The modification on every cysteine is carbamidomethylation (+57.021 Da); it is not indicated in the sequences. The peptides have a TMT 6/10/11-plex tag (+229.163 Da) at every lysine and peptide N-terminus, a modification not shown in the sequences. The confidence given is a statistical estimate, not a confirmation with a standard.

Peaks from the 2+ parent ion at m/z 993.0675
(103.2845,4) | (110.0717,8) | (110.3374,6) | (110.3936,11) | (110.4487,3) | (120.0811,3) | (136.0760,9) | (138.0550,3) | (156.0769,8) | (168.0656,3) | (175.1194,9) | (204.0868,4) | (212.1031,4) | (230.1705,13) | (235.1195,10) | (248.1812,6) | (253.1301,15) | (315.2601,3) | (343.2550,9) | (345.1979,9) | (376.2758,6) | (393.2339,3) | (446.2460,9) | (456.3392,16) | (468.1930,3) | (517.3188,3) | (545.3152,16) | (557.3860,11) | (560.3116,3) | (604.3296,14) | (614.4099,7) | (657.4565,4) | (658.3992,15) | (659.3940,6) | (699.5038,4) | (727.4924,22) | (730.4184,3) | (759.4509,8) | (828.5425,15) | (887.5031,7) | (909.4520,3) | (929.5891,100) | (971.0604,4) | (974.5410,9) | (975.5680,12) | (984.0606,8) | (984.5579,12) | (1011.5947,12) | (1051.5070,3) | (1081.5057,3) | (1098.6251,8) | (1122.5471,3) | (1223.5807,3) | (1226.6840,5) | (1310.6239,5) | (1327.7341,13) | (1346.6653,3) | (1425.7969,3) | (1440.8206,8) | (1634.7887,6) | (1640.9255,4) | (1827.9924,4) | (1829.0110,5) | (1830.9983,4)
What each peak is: 545.3152 = b3, 658.3992 = b4, 1327.7341 = y13, 230.1705 = tag ion, 984.5579 = prec-NH3++, 1011.5947 = y10, 345.1979 = b1, 974.5410 = b7, 175.1194 = y1, 446.2460 = b2, 1098.6251 = y11, 984.0606 = prec-H2O++, 1440.8206 = y14, 759.4509 = b5, 887.5031 = b6, 659.3940 = y6, 1226.6840 = y12, 1640.9255 = y16, 517.3188 = a3, 560.3116 = y5, 730.4184 = y7, 1425.7969 = b12
Peptide call: DTVLTQSPALAVSLGQR
Assignment confidence: 99%
Competing matches: n/a
Mods: only the fixed ones; Mass error: +2.4 ppm; Share of listed intensity explained: 33%; Bonds covered: 11 of 16; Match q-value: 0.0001; Source protein: Ig-like domain-containing protein (A0ABK0M2P2); Protein positions: 1-17; Order not shown by the fragments: P8-L10, S13-Q16

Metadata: The sample analysed here came from Rattus norvegicus. Recorded for this sample: material: adenohypophysis; multiplexed conditions: negative control and GnRH (gonadorelin) treated. Proteins were subjected to digestion with trypsin. Spectra were recorded on Q Exactive HF using HCD fragmentation.